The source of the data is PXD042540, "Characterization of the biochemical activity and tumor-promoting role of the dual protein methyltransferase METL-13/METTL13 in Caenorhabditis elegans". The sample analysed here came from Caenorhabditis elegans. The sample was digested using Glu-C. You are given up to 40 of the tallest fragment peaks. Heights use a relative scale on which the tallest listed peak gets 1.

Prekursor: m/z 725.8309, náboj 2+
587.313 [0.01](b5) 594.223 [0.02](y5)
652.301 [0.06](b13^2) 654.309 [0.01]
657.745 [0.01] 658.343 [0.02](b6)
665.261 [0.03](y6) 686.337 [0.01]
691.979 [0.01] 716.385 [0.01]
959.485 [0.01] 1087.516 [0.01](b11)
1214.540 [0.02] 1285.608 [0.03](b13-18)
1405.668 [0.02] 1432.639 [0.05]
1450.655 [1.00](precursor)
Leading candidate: IEKDTAGAATETDE - fairly confident, 90%
PTMs: none; Chemical formula: C58H95N15O28; Theoretical neutral mass: 1449.6471 Da; Error: +0.1 ppm; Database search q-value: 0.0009